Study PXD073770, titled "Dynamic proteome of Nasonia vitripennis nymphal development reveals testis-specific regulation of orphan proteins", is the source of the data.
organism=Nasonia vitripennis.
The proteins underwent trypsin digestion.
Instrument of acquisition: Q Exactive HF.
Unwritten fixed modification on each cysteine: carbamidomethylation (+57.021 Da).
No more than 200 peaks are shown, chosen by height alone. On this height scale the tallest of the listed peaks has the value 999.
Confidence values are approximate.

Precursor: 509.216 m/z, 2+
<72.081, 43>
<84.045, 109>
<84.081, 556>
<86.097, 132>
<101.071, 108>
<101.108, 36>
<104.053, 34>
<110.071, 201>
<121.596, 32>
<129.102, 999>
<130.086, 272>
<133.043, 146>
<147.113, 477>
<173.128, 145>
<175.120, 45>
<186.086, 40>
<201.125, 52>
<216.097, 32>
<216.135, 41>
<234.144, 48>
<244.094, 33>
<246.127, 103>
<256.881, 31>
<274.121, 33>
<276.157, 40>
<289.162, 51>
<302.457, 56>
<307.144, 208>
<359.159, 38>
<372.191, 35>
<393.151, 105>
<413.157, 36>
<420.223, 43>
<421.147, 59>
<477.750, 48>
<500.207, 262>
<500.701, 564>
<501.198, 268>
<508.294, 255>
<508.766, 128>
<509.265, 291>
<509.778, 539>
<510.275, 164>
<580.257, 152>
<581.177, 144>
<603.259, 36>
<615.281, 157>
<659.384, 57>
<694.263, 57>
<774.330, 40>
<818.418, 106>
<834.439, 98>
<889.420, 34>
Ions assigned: y1 = 147.113 | y2 = 307.144 | y3 = 420.223 | y4 = 580.257 | y5^2 = 359.159 | y6 = 774.330 | b2 = 244.094 | y1-H2O = 129.102 | y1-NH3 = 130.086 | b4-NH3 = 421.147 | b5-NH3 = 581.177 | b6-NH3 = 694.263 | a1 = 101.071 | a2 = 216.097 | precursor-H2O^2 = 500.207 | precursor-NH3^2 = 500.701 | internal CL-CO = 246.127 | internal CL = 274.121 | Imm-Q-NH3 = 84.045 | Imm-K-NH3 = 84.081 | Imm-L/I = 86.097 | Imm-K = 101.108 | Imm-H = 110.071 | Imm-C(cam) = 133.043 | precursor-NH3^2 M+1 = 501.198
Matches: {"QDGHCLCK": 0.99}
Modified residues: only the fixed ones
Explained intensity: 65%
Organism: Nasonia vitripennis
Order taken from the database: Q1-D2